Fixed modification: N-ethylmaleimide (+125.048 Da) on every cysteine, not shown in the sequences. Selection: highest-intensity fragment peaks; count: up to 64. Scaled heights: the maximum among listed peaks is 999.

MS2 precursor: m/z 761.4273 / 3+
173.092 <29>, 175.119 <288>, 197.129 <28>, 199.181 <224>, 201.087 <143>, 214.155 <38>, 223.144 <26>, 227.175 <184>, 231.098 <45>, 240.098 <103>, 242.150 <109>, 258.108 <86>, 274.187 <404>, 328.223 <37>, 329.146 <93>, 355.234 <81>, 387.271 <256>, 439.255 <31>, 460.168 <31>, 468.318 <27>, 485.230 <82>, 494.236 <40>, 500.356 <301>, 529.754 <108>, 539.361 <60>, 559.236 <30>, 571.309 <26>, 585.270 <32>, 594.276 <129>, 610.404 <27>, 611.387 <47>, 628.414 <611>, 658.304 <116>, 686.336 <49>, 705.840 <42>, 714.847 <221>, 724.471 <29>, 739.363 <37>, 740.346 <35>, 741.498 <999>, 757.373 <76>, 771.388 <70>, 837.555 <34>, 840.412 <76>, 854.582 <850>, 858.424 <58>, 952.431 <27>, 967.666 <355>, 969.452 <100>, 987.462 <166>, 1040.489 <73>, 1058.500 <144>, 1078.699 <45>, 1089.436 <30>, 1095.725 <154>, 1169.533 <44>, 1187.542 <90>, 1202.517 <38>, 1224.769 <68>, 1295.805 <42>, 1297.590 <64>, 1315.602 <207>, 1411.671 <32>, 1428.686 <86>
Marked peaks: 175.119 y(1); 274.187 y(2); 387.271 y(3); 500.356 y(4); 628.414 y(5); 741.498 y(6); 854.582 y(7); 967.666 y(8); 1095.725 y(9); 1224.769 y(10); 1295.805 y(11); 227.175 b(2); 328.223 b(3); 571.309 b(5); 686.336 b(6); 757.373 b(7); 858.424 b(8); 987.462 b(9); 1058.500 b(10); 1187.542 b(11); 1315.602 b(12); 1428.686 b(13); 611.387 y(5)-NH3; 724.471 y(6)-NH3; 837.555 y(7)-NH3; 1078.699 y(9)-NH3; 439.255 b(4)-H2O; 739.363 b(7)-H2O; 740.346 b(7)-NH3; 840.412 b(8)-H2O; 969.452 b(9)-H2O; 1040.489 b(10)-H2O; 1169.533 b(11)-H2O; 1297.590 b(12)-H2O; 1411.671 b(13)-NH3; 199.181 a(2); 173.092 internal-AT; 201.087 internal-EA; 214.155 internal-QL-CO; 231.098 internal-TE; 240.098 internal-EQ-H2O; 242.150 internal-QL; 258.108 internal-EQ; 329.146 internal-AEQ; 355.234 internal-QLL; 460.168 internal-TEND; 468.318 internal-QLLL
Suggested sequence: LLTENDATEAEQLLLQLLVR (99%)
Chemical formula: C100H172N26O34 | Error: +3.1 ppm | Explained intensity: 87% | Taxon: Drosophila melanogaster | Neutral mass: 2281.260 Da | Order taken from the database: E4-N5

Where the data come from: organism=Drosophila melanogaster. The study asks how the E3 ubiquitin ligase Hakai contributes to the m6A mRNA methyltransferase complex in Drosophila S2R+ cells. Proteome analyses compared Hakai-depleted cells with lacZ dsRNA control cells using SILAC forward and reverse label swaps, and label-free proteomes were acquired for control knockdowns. Sample details: strain: S2R+; material: cells; genotype: control knockdown (lacZ dsRNA). enzyme=trypsin. For these measurements the instrument was Q Exactive Plus and fragmentation was done by HCD.